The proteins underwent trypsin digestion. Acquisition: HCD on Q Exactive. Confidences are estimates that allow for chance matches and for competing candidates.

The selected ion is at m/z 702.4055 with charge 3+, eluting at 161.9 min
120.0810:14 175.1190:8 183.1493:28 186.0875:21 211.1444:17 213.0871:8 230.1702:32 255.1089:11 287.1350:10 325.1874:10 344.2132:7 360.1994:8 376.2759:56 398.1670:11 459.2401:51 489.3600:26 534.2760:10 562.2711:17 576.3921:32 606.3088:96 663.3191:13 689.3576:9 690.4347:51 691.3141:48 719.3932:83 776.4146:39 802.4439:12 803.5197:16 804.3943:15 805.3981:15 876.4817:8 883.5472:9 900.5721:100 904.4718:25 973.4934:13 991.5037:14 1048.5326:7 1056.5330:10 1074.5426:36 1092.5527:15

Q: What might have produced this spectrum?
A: [TMT6plex]-NDFIGQSTIPLNSLK[TMT6plex]
Confidence: 0.99
Runners-up: nothing close

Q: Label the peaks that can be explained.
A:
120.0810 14 immonium F
175.1190 8 n/a
183.1493 28 int(IP-28)
186.0875 21 int(GQ)
211.1444 17 int(IP)
213.0871 8 n/a
230.1702 32 whole tag
255.1089 11 n/a
287.1350 10 n/a
325.1874 10 int(PLN)
344.2132 7 b1
360.1994 8 n/a
376.2759 56 y1
398.1670 11 n/a
459.2401 51 b2
489.3600 26 y2
534.2760 10 n/a
562.2711 17 n/a
576.3921 32 y3
606.3088 96 b3
663.3191 13 n/a
689.3576 9 n/a
690.4347 51 y4
691.3141 48 n/a
719.3932 83 b4
776.4146 39 b5
802.4439 12 n/a
803.5197 16 y5
804.3943 15 n/a
805.3981 15 n/a
876.4817 8 a6
883.5472 9 y6-17
900.5721 100 y6
904.4718 25 b6
973.4934 13 b7-18
991.5037 14 b7
1048.5326 7 n/a
1056.5330 10 n/a
1074.5426 36 b8-18
1092.5527 15 b8

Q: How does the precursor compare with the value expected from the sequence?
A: Computed m/z 702.4051, giving +0.6 ppm error.

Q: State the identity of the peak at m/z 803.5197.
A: The signal at m/z 803.5197 corresponds to y5, namely the last 5 residues (LNSLK), charge 1+.

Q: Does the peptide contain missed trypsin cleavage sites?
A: No.